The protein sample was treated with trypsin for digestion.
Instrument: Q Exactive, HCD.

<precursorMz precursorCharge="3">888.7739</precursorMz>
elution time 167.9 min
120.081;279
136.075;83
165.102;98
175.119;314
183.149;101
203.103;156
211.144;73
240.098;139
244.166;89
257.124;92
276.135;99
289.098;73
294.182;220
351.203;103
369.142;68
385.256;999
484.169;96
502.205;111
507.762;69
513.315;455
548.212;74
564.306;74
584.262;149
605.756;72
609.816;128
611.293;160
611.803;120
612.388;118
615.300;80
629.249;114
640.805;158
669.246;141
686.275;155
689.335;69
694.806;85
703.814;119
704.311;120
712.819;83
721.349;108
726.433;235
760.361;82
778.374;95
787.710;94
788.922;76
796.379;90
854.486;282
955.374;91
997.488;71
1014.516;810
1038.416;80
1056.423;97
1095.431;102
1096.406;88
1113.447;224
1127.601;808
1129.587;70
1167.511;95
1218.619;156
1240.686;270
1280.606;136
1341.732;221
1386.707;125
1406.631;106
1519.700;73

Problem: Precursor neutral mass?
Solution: The calculation (m/z − 1.00728) × 3 returns 2663.300 Da.

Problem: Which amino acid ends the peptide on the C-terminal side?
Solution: Arginine, written R.

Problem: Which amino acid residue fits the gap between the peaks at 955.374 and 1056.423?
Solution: Taking the difference yields 101.049, in agreement with threonine (T), residue mass 101.048.

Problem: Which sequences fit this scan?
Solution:
1. QQEDQGPGDTGPLTIIC(cam)QNVQPLR (0.99)

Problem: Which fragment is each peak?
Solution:
mz,ion
175.119,y1
183.149,int. PL-28
211.144,int. PL
240.098,b2-17
257.124,b2
289.098,int. C(cam)Q
369.142,b3-17
385.256,y3
484.169,b4-17
502.205,int. C(cam)QNV
507.762,y8(2+)
513.315,y4
564.306,y9(2+)
612.388,y5
629.249,b5
669.246,b6-17
686.275,b6
726.433,y6
854.486,y7
955.374,b9
997.488,y8-17
1014.516,y8
1038.416,b10-18
1056.423,b10
1095.431,b11-18
1113.447,b11
1127.601,y9
1240.686,y10
1341.732,y11
1406.631,b14-18
1519.700,b15-18

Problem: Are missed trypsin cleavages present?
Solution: No missed sites.